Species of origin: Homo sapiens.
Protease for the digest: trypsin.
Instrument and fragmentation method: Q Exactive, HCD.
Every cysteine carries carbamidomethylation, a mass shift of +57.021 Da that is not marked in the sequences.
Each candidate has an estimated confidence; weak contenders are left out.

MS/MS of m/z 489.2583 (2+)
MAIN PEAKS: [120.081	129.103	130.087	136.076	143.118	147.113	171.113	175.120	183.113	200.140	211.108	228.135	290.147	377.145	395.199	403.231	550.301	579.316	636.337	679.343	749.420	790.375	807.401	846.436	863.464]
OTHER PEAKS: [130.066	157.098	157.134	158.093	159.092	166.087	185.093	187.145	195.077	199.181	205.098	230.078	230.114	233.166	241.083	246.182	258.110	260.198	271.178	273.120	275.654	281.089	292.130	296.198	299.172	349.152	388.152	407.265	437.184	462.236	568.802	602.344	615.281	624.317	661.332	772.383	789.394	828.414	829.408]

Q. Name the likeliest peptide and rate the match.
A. GLQEFLDR, probability 99%

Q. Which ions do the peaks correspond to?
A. 175.120 y1 +R, 290.147 y2 +D, 403.231 y3 +L, 550.301 y4 +F, 275.654 y4++, 679.343 y5 +E, 807.401 y6 +Q, 171.113 b2 +GL, 299.172 b3 +Q, 158.093 y1-NH3, 273.120 y2-NH3, 661.332 y5-H2O, 789.394 y6-H2O, 790.375 y6-NH3, 395.199 y6-H2O++, 143.118 a2, 271.178 a3, 230.114 int. QE-CO, 258.110 int. QE, 120.081 Imm-F

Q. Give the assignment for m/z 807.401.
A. Identity of m/z 807.401: y6 - the last 6 residues (QEFLDR), charge 1+.

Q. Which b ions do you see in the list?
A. b2 and b3.

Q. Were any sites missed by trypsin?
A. No missed sites.

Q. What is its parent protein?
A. Nuclear pore complex protein Nup155 (NUP155, O75694), residues 716 to 723.